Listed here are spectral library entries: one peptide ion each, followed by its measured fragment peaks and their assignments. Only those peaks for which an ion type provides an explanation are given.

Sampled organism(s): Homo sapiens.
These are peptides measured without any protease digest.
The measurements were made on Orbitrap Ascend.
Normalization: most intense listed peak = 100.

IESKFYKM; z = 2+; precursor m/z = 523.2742
120.0809=10 "imm. F" / 136.0757=26 "imm. Y" / 150.0589=12 "y1" / 215.1393=64 "a2" / 243.1345=34 "b2" /
278.1538=13 "y2" / 402.2101=9 "y6 2+" / 441.2174=7 "y3" / 526.2678=14 "SKFY internal" / 588.2856=14 "y4" /
605.3312=9 "b5" / 750.3878=8 "b6-H2O" / 785.4070=17 "y6-H2O" / 803.4122=100 "y6" / 896.4880=20 "b7" /
932.4547=95 "y7" / 1045.5416=59 "precursor"
Confidence: 0.99

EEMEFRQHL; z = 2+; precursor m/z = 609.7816
110.0714=11 "imm. H" / 120.0808=29 "imm. F" / 231.0980=28 "a2" / 241.0822=18 "b2-H2O" / 259.0929=19 "b2" /
269.1613=6 "y2" / 553.3222=7 "y4" / 600.7762=24 "precursor-H2O 2+" / 700.3920=16 "y5" / 829.4334=18 "y6" /
932.3979=8 "b7-H2O" / 943.4512=18 "y7-NH3" / 950.4029=6 "b7" / 960.4736=48 "y7" / 1059.4655=18 "a8" /
1087.4652=18 "b8" / 1218.5629=100 "precursor"
Confidence: 0.99

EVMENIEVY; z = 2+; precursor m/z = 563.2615
136.0758=58 "imm. Y" / 182.0814=100 "y1" / 201.1234=30 "a2" / 229.1183=13 "b2" / 281.1506=26 "y2" /
357.1771=11 "ENI internal" / 375.1339=19 "MEN internal" / 456.2457=12 "NIEV internal" / 471.1899=8 "b4-H2O" / 486.2202=7 "ENIE internal" /
488.2173=6 "MENI internal" / 489.2014=8 "b4" / 585.2339=7 "b5-H2O" / 603.2343=7 "b5" / 698.3157=31 "b6-H2O" /
716.3253=32 "b6" / 828.3419=11 "b7-NH3" / 845.3749=19 "b7" / 927.4121=7 "b8-NH3"
Confidence: 0.99

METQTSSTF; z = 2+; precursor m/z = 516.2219
120.0807=100 "imm. F" / 166.0864=79 "y1" / 233.0954=13 "a2" / 261.0910=13 "b2" / 267.1337=22 "y2" /
591.2457=10 "b5" / 747.2969=8 "b7-H2O"
Confidence: 0.95